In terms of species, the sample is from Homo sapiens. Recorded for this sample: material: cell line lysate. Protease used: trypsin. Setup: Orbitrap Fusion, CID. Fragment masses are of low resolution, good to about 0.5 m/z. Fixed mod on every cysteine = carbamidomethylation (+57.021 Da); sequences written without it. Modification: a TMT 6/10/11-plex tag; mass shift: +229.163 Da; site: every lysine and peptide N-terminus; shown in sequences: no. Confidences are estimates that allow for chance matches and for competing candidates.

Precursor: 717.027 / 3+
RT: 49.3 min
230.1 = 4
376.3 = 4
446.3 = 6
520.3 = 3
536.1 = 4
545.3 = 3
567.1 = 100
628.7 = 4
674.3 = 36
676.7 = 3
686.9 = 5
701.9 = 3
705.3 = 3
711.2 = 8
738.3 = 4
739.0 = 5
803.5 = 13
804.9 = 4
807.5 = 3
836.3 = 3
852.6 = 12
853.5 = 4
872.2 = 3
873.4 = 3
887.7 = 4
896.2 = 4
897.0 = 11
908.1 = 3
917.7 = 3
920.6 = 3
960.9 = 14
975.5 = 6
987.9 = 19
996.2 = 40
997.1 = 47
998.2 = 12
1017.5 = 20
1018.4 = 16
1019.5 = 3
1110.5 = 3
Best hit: SEVEEVDFAGWLCK with a sodium ion in place of a proton (+21.982 Da); the site is not settled, probability 90%
Protein match: Dual specificity mitogen-activated protein kinase kinase 2 (MAP2K2, P36507) | Position in protein: 372-385 | Organism: Homo sapiens
What each peak is: 376.3 -> y1, 1110.5 -> y7, 738.3 -> y10++, 852.6 -> y12++, 446.3 -> b2, 545.3 -> b3, 674.3 -> b4, 803.5 -> b5, 520.3 -> b7++, 807.5 -> b12++, 887.7 -> b13++, 711.2 -> prec-H2O+++